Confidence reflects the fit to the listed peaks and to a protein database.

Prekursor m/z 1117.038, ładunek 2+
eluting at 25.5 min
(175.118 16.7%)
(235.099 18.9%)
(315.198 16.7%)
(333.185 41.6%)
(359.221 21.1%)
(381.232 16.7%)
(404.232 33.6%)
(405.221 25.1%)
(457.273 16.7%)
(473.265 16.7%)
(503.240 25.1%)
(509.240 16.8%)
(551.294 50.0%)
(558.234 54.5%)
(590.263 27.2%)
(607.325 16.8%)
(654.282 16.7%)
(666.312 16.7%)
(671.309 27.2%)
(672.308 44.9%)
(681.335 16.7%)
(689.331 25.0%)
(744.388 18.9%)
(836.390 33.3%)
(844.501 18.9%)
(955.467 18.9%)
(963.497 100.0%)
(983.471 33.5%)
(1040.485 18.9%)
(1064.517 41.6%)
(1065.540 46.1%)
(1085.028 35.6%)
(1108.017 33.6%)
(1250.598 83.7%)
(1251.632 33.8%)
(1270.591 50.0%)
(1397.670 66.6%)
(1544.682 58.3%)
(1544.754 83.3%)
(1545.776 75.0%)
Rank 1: AGNM(ox)LSVFFGETPVTDFASAR (0.99)
Modified residues: oxidation on M4 | Calculated mass: 2232.0521 Da | Explained intensity: 60% | Backbone bonds with an ion: 12 of 20 | Order not shown by the fragments: A1-S6, P13-T15, S19-A20
Matched peaks:
963.497 → y9
1250.598 → y12
1544.754 → y14
1397.670 → y13
551.294 → y5
1270.591 → b12
672.308 → b7-NH3
333.185 → y3
1064.517 → y10
404.232 → y4
1108.017 → precursor-H2O++
983.471 → b9
836.390 → b8
590.263 → b6
671.309 → b7-H2O
689.331 → b7
955.467 → a9
1040.485 → b10
666.312 → y6
175.118 → y1

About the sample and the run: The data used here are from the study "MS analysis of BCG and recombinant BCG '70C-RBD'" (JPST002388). The study checks expression of a recombinant fusion protein (MPB70 C-terminal region with the SARS-CoV-2 spike receptor-binding domain) in Mycobacterium bovis BCG. Culture filtrate and cell lysate of parental BCG and recombinant BCG 70C-RBD were separated by SDS-PAGE, and bands near 40 and 60 kDa were analysed by LC-MS/MS. Sample details: organism: Mycobacterium bovis BCG; medium: Sauton medium; extract: SDS-PAGE gel band, in-gel trypsin digest. The protease used was trypsin. The mass spectrometer was TripleTOF 5600.